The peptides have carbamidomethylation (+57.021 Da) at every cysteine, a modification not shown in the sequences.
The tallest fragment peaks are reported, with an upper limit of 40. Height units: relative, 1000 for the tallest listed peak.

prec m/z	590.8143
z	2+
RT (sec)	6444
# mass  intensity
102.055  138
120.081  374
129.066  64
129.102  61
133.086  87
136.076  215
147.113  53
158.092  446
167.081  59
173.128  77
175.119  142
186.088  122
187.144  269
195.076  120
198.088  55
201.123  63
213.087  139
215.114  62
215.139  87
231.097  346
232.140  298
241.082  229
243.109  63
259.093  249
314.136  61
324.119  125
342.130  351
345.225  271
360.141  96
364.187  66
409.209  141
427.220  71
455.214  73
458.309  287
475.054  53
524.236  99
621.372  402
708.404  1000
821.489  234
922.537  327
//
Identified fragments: y1 +R = 175.119, y2 +G = 232.140, y3 +L = 345.225, y4 +L = 458.309, y5 +Y = 621.372, y6 +S = 708.404, y7 +L = 821.489, y8 +T = 922.537, b2 +EE = 259.093, b3 +T = 360.141, y1-NH3 = 158.092, y2-NH3 = 215.114, b2-H2O = 241.082, b3-H2O = 342.130, b4-H2O = 455.214, a1 = 102.055, a2 = 231.097, int LS-CO = 173.128, int TL-CO = 187.144, int LS = 201.123, int TL = 215.139, int LSY = 364.187, imm Y = 136.076
ID: EETLSYLLGR, near certain, 99%
PTMs: none; Molecular formula: C52H85N13O18; Precursor mass error: +0.4 ppm; Bonds covered: 8 of 9; From protein: Arginase-1 (ARG1, P05089); Taxon: Homo sapiens; Observed mass: 1179.614 Da; Cleavage: one end was not made by the enzyme; Order not fixed by the main ion series: none

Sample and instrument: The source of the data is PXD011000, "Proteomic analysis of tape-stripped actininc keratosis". organism=Homo sapiens. Conditions of this sample: material: skin stratum corneum (tape strip); clinical group: normal skin. Proteins were digested with trypsin. How were the spectra acquired? On Q Exactive, using HCD.